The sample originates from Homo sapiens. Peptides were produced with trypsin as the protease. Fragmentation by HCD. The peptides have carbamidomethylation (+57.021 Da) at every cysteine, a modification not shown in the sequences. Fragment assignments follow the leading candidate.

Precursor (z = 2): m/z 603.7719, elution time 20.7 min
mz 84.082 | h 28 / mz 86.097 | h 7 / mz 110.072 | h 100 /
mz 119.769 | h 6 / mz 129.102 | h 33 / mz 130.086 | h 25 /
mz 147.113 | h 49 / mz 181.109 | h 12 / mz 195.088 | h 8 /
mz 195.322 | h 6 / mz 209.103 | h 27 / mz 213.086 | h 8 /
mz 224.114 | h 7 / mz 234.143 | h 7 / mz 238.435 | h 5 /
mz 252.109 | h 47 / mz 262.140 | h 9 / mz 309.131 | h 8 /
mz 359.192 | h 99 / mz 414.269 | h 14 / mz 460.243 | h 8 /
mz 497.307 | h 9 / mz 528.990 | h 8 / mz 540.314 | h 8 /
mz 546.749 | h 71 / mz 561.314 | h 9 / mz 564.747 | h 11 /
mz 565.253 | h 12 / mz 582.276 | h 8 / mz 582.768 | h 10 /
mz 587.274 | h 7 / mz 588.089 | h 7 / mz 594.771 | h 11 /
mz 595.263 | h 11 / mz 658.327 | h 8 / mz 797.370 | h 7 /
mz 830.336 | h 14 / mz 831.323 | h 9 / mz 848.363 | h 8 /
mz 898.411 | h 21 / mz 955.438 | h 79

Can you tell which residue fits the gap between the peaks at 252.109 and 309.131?
The match is glycine (G): gap 57.022, residue mass 57.021.

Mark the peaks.
84.082 = imm. K-NH3; 110.072 = imm. H; 129.102 = y(1)-H2O; 130.086 = y(1)-NH3; 147.113 = y(1); 195.088 = int HG; 213.086 = int PD; 224.114 = a(2); 252.109 = b(2); 262.140 = y(2); 309.131 = b(3); 359.192 = y(3); 460.243 = y(4); 546.749 = y(10)++; 594.771 = precursor-H2O++; 595.263 = precursor-NH3++; 797.370 = y(7); 830.336 = b(8)-H2O; 898.411 = y(8); 955.438 = y(9)

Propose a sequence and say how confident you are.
{"[Carbamyl]-AHGTSSYTPDK": "secure, 99%"}